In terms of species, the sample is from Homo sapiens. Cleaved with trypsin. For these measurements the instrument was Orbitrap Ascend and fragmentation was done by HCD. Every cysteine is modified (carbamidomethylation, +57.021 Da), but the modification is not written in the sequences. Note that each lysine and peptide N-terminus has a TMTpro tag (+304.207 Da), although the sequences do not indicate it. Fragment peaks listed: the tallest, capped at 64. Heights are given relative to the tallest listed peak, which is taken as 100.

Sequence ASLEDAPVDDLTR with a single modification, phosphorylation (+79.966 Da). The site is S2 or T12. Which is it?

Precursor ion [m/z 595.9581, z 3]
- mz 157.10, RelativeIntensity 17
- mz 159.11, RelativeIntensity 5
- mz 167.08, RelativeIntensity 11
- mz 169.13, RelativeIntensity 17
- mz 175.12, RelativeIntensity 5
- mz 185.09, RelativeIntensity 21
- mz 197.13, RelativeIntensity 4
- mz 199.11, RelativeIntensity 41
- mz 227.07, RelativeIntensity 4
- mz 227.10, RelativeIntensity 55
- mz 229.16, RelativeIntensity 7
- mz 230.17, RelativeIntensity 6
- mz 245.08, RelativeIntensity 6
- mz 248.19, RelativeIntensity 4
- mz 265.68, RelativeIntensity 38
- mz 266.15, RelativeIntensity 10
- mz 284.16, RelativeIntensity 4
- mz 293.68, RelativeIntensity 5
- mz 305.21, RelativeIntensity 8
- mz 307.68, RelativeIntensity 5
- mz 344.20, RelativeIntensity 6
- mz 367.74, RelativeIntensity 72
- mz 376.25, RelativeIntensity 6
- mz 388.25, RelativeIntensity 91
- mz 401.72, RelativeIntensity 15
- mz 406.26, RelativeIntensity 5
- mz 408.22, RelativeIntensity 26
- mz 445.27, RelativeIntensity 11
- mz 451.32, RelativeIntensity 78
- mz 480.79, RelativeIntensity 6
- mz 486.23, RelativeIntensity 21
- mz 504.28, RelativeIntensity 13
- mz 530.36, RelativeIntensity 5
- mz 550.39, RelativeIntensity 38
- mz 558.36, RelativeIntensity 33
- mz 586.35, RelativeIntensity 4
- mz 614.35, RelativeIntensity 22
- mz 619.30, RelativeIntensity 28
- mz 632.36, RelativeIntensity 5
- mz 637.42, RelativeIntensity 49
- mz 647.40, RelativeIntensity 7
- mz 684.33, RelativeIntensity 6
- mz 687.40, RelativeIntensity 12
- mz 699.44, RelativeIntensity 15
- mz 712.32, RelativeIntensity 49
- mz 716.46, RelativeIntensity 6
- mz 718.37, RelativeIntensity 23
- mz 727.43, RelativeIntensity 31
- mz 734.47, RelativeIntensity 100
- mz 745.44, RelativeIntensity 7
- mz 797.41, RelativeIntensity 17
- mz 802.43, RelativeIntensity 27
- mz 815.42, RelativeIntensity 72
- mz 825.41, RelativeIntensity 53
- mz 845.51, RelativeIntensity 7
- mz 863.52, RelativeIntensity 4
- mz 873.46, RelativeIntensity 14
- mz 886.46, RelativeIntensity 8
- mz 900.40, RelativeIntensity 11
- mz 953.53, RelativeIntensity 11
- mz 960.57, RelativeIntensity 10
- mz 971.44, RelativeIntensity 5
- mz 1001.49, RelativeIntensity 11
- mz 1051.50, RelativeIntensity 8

The modification is placed on S2, which gives AS[+79.9663]LEDAPVDDLTR. Judged by y7²⁺ at 408.22, y5 at 619.30 and y7 at 815.42, the fit is to S2 and not to T12.

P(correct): 99%
Peak labels: 175.12 = y1, 504.28 = y4, 619.30 = y5, 718.37 = y6, 815.42 = y7, 408.22 = y7²⁺, 886.46 = y8, 1001.49 = y9, 376.25 = b1, 900.40 = b5, 971.44 = b6, 797.41 = y7-H2O, 445.27 = b2-H3PO4, 558.36 = b3-H3PO4, 687.40 = b4-H3PO4, 802.43 = b5-H3PO4, 873.46 = b6-H3PO4, 305.21 = cleaved tag